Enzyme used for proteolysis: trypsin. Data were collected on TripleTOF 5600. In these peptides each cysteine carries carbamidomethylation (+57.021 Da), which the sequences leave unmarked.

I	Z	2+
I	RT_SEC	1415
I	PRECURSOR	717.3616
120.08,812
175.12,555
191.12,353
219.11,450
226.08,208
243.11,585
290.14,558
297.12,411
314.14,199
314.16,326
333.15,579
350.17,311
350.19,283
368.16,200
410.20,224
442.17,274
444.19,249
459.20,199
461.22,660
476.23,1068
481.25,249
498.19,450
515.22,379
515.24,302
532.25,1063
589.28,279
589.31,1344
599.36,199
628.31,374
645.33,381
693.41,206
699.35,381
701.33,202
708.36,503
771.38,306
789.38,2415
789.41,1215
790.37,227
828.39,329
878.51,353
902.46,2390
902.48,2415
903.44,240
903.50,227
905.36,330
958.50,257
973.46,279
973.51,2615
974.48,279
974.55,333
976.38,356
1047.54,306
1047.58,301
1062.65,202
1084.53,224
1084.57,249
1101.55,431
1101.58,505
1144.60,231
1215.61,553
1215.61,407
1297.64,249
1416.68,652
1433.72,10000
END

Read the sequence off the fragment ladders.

For precursor m/z 717.3616 and charge 2+: neutral mass 1432.709 Da.

y ladder, read from the C-terminal end, beginning with water plus a proton (19.018):
y1 175.12: +156.10 = R
y2 290.14: +115.02 = D
y3 476.23: +186.09 = W
y4 589.31: +113.08 = L/I
y6 789.38: +200.07 = maybe A + E; order not shown
y7 902.48: +113.10 = L/I
y8 973.51: +71.03 = A
y9 1101.58: +128.07 = Q
y10 1215.61: +114.03 = N
How far from the last y ion to MH+? 218.11 = maybe A + F; order not shown

In the b series, reading runs from the N-terminus and begins at a proton (1.007):
b2 219.11: +218.10 = maybe A + F; order not shown
b3 333.15: +114.04 = N
b4 461.22: +128.07 = Q
b5 532.25: +71.03 = A
b6 645.33: +113.08 = L/I
b? 958.50: +313.17 = a gap of unknown composition
b? 1144.60: +186.10 = W
Spacing between the final b ion and MH+ minus water: 271.11 = a gap of unknown composition

Putting the steps together: [gap 218.10]NQAL[gap 200.07]LWDR. This is not a full sequence. Any L could be I.

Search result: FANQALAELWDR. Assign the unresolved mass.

- FA: calculated 218.106, observed 218.10
- AE: calculated 200.080, observed 200.07
Total: 1432.710 Da calculated, 1432.709 Da from the precursor.

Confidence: 99%
Ion assignments:
- p, 1433.72
- y8, 973.51
- y6, 789.38
- y7, 902.48
- y4, 589.31
- y3, 476.23
- b5, 532.25
- immonium F, 120.08
- b4, 461.22
- internal NQ, 243.11
- b3, 333.15
- y2, 290.14
- y1, 175.12
- y9, 1101.58
- p-H2O²⁺, 708.36
- b2, 219.11
- y10, 1215.61
- b6, 645.33
- b7-NH3, 699.35
- b5-NH3, 515.22
- b6-NH3, 628.31
- a2, 191.12
- b8-NH3, 828.39
- y6-H2O, 771.38
- b9, 958.50
- b4-NH3, 444.19
- b10, 1144.60
- y9-NH3, 1084.53
- y5-NH3, 701.33
- y3-NH3, 459.20